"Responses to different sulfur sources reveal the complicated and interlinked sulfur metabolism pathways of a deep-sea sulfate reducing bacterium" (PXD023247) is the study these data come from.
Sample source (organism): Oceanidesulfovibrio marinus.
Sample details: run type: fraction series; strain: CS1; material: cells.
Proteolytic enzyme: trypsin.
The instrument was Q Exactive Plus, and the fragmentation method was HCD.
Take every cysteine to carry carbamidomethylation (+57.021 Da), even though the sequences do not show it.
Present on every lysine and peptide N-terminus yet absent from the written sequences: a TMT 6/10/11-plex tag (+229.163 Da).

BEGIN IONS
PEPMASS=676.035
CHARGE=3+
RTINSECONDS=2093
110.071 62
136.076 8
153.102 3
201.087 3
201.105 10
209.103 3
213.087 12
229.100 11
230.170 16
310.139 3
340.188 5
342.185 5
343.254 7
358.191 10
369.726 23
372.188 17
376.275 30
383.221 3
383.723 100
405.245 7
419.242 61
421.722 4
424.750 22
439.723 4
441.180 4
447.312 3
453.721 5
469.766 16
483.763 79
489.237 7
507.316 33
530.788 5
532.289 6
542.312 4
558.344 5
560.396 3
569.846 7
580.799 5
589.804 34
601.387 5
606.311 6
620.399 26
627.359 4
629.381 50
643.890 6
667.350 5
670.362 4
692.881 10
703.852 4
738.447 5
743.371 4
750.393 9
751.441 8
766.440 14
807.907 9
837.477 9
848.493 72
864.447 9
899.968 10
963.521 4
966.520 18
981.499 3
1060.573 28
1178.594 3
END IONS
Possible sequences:
1) ITGGAHAEPDPMLMK, 99%
Modifications: only the fixed ones
Formula: C83[13C]8H150N20[15N]2O25S2
Theoretical neutral mass: 2025.0793 Da
Intensity explained: 79%
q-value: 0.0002
Observed mass: 2025.083 Da
Residues whose order the peaks leave open: T2-G4
Ion assignments: 110.071 H immonium, 201.087 internal AE, 201.105 internal PM-CO, 209.103 internal AH, 213.087 internal PD, 229.100 internal PM, 230.170 whole tag, 310.139 internal PDP, 342.185 internal PML, 343.254 b1, 376.275 y1, 383.723 b6(2+), 419.242 b7(2+), 424.750 y5(2+), 441.180 internal PDPM, 483.763 b8(2+), 507.316 y2, 530.788 y7(2+), 532.289 b9(2+), 558.344 b4, 580.799 b10-H2O(2+), 589.804 b10(2+), 601.387 a5, 620.399 y3, 629.381 b5, 670.362 precursor-NH3(3+), 703.852 b12(2+), 738.447 a6, 751.441 y4, 766.440 b6, 837.477 b7, 848.493 y5, 963.521 y6, 966.520 b8, 1060.573 y7, 1178.594 b10